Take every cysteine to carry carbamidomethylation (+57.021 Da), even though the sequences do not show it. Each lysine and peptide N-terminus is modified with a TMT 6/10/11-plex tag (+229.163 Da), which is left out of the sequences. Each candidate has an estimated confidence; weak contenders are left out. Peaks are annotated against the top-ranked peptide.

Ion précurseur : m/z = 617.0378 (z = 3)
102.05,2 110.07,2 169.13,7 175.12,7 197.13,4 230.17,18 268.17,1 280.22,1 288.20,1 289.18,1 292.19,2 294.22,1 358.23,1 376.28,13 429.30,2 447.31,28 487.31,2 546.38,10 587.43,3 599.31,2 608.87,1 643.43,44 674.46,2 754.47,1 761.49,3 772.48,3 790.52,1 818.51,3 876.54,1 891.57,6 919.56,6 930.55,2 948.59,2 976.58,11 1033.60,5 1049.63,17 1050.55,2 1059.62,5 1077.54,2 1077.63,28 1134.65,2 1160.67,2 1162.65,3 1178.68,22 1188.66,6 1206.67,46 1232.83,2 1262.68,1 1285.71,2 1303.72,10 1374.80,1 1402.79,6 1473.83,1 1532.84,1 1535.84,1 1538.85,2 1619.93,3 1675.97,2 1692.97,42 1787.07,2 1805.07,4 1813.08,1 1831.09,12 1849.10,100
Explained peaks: 376.28 y1+ +K | 447.31 y2+ +A | 546.38 y3+ +V | 643.43 y4+ +P | 772.48 y5+ +E | 930.55 y7+ +GT | 1262.68 y11+ | 587.43 b1+ +K | 294.22 b1++ | 674.46 b2+ +S | 761.49 b3+ +S | 818.51 b4+ +G | 919.56 b5+ +T | 976.58 b6+ +G | 1077.63 b7+ +T | 1206.67 b8+ +E | 1303.72 b9+ +P | 1402.79 b10+ +V | 1473.83 b11+ +A | 429.30 y2-H2O+ | 754.47 y5-H2O+ | 1059.62 b7-H2O+ | 1188.66 b8-H2O+ | 1285.71 b9-H2O+ | 790.52 a4+ | 891.57 a5+ | 948.59 a6+ | 1049.63 a7+ | 1178.68 a8+ | 1374.80 a10+ | 1849.10 precursor+ | 169.13 int. PV-CO | 197.13 int. PV | 268.17 int. PVA | 102.05 imm. E | 230.17 cleaved tag
Potential peptides:
1) KSSGTGTEPVAK 99%
Formula: C72[13C]12H144N17[15N]3O25
Monoisotopic mass: 1848.0925 Da
Precursor error: -0.5 ppm
Bond coverage: 11 of 11
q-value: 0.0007
Taxon: Homo sapiens
Measured neutral mass: 1848.092 Da

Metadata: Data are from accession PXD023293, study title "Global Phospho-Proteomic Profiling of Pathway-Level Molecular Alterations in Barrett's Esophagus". Taxon: Homo sapiens. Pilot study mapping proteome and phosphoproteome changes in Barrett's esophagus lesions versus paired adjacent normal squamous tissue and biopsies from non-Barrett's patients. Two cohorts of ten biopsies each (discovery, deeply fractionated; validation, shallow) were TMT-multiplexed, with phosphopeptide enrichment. Experimental condition: material: esophageal biopsy; multiplexed: Barrett's esophagus, paired adjacent normal and non-Barrett's control biopsies. The protein sample was treated with trypsin for digestion. Tandem mass spectra were obtained on Q Exactive HF-X. Fragments with a clear isotope pattern were recalculated as singly charged ions.